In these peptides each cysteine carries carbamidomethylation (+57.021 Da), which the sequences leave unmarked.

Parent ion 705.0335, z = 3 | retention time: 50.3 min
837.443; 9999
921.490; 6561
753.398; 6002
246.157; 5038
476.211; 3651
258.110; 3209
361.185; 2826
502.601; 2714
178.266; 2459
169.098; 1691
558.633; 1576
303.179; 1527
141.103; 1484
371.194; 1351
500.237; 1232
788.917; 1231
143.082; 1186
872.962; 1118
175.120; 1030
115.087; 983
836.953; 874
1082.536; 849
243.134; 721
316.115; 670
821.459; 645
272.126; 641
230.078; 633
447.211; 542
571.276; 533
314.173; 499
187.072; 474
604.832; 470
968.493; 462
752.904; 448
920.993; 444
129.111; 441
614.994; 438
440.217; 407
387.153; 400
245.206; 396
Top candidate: AAEPAPAPAQ(deam)ARPQQSTPAPR
ID confidence: 75%
Also possible: AAEPAPAPAQARPQQ(deam)STPAPR - 5%; AAEPAPAPAQARPQ(deam)QSTPAPR - 5%; none of these - 15%
Too few site-determining ions to place the modification firmly.
Protein: Translation initiation factor IF-2 (infB, Q2KDZ5)
Location: 71-91
Measured neutral mass: 2112.079 Da
Ion assignments under the best match: 175.120 -> y1 | 604.832 -> y11(2+) | 753.398 -> y14(2+) | 788.917 -> y15(2+) | 837.443 -> y16(2+) | 872.962 -> y17(2+) | 921.490 -> y18(2+) | 143.082 -> b2 | 272.126 -> b3 | 440.217 -> b5 | 115.087 -> a2 | 141.103 -> PA-CO internal | 169.098 -> PA internal

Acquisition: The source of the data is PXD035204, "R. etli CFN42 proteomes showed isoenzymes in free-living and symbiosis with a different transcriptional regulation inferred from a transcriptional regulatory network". The origin of the sample is Rhizobium etli CFN 42. The sample: strain: CFN42; material: bacteroids from root nodules; setting: symbiosis with Phaseolus vulgaris; time: 18 days post-inoculation. The digestion used trypsin. Instrument used: LTQ. Fragmentation used: HCD.